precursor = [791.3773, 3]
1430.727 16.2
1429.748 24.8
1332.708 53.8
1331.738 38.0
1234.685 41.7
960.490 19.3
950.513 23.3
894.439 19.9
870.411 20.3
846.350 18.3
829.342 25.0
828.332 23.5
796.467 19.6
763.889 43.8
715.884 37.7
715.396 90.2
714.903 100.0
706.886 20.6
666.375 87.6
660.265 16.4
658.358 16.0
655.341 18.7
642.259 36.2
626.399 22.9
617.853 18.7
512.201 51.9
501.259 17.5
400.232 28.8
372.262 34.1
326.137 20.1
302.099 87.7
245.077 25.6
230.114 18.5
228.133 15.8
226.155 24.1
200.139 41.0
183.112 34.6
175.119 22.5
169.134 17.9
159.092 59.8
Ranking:
  QVDEGMWPPPNNLLNQS(+79.97)PKK	90%
Mods: phosphorylation on S17
Calculated mass: 2371.1032 Da
Mass error: +2.9 ppm
Share of listed intensity explained: 65%
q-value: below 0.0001
Ions assigned:
ion	m/z
Imm-W	159.092
a2	200.139
internal-PK	226.155
b2	228.133
internal-DE	245.077
internal-DEG	302.099
b3-NH3	326.137
y3	372.262
b5-NH3	512.201
y11-H3PO4^2	617.853
b6-H2O	642.259
b6	660.265
y12-H3PO4^2	666.375
y13-H3PO4^2	714.903
y13^2	763.889
y7-H3PO4	796.467
b7-H2O	828.332
b7-H2O iso1	829.342
b7	846.350
y7	894.439
y11-H3PO4	1234.685
y12-H3PO4	1331.738
y12	1429.748

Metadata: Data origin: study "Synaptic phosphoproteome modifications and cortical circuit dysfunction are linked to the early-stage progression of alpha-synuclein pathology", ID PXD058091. Source organism: Mus musculus. The proteins had been digested by trypsin. MS/MS on Orbitrap Fusion Lumos, fragmentation by HCD.